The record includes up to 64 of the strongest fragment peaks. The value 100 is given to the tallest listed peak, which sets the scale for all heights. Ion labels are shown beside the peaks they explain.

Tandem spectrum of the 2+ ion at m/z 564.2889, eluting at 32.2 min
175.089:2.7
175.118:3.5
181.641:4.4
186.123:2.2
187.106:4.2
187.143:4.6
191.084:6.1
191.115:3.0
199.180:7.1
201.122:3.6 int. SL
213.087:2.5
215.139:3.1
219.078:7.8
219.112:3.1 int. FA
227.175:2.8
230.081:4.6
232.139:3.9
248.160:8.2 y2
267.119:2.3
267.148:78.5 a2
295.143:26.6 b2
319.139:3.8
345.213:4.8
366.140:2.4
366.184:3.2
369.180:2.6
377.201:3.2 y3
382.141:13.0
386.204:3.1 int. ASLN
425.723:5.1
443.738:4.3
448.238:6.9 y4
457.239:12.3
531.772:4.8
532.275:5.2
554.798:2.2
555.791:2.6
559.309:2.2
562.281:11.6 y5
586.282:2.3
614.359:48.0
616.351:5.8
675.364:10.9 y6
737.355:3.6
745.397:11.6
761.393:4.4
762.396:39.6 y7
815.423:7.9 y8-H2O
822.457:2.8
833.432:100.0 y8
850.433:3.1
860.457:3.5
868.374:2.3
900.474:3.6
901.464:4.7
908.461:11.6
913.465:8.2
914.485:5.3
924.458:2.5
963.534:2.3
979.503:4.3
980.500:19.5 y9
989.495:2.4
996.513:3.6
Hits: {"FFASLNAETK": "99%"}
PTMs: none
Monoisotopic mass: 1126.5659 Da
Intensity explained: 55%
Bonds covered: 8 of 9
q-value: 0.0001
Source protein: Purine-cytosine permease FCY2 (FCY2, P17064)
Residues: 63-72
Protein's organism: Saccharomyces cerevisiae
Neutral mass: 1126.563 Da
Order taken from the database: T9-K10
Looks chimeric with: M(ox)AYMPTQLR, 2+, precursor 563.77. Ions: y1 175.12, b2 219.08, b3 382.14, y5 614.36, y6 745.40, y7 908.46, y8 979.50

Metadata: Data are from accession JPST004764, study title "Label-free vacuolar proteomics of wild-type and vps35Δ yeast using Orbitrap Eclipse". Taxonomy: Saccharomyces cerevisiae. The study asks which proteins, especially retromer cargoes, accumulate in the vacuole when the retromer subunit Vps35 is missing. Vacuoles were isolated from wild-type and vps35 deletion budding yeast grown to stationary phase and compared by label-free proteomics. Conditions of this sample: strain: BY4741; material: isolated vacuoles; genotype: vps35 deletion; time: stationary phase. The protease here was trypsin. Instrument used: Orbitrap Eclipse. Fragmentation used: HCD.